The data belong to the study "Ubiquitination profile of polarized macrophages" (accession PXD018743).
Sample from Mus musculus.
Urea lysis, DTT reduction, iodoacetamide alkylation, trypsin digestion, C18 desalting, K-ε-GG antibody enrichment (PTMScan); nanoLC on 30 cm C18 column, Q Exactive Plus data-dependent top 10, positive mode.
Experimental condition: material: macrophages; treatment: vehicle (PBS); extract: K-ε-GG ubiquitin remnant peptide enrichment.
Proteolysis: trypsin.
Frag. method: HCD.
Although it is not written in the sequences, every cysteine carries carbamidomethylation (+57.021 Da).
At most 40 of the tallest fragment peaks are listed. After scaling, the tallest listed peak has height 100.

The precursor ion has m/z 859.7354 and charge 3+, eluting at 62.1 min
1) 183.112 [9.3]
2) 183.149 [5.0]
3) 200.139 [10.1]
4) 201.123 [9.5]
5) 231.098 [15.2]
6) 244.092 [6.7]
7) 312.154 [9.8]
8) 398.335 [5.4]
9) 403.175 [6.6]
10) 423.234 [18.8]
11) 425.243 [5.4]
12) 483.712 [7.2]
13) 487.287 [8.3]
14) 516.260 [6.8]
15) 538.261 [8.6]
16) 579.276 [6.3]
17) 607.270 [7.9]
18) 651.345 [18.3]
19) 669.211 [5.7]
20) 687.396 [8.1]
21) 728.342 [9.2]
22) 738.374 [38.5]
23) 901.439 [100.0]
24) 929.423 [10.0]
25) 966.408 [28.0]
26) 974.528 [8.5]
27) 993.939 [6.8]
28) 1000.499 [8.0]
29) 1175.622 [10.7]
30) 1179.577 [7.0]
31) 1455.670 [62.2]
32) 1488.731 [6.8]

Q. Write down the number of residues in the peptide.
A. 20 residues.

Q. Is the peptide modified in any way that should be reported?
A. Yes, it carries a diglycine remnant of ubiquitin on K8.

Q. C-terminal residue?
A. Arginine, written R.

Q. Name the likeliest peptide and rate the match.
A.
- VTENYLCK[+114.0429]PEDNVYSIDFTR	99%

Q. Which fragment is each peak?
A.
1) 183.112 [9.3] b2-H2O
2) 183.149 [5.0] unknown
3) 200.139 [10.1] unknown
4) 201.123 [9.5] b2
5) 231.098 [15.2] int(TE)
6) 244.092 [6.7] int(EN)
7) 312.154 [9.8] b3-H2O
8) 398.335 [5.4] unknown
9) 403.175 [6.6] int(CK[+114.0429])
10) 423.234 [18.8] y3
11) 425.243 [5.4] unknown
12) 483.712 [7.2] unknown
13) 487.287 [8.3] unknown
14) 516.260 [6.8] int(LCK[+114.0429])
15) 538.261 [8.6] y4
16) 579.276 [6.3] a5
17) 607.270 [7.9] b5
18) 651.345 [18.3] y5
19) 669.211 [5.7] unknown
20) 687.396 [8.1] unknown
21) 728.342 [9.2] y12²⁺
22) 738.374 [38.5] y6
23) 901.439 [100.0] y7
24) 929.423 [10.0] y14²⁺
25) 966.408 [28.0] unknown
26) 974.528 [8.5] unknown
27) 993.939 [6.8] unknown
28) 1000.499 [8.0] y8
29) 1175.622 [10.7] unknown
30) 1179.577 [7.0] unknown
31) 1455.670 [62.2] y12
32) 1488.731 [6.8] unknown

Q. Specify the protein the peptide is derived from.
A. Protein unc-119 homolog B (Unc119b, Q8C4B4), residues 79 to 98.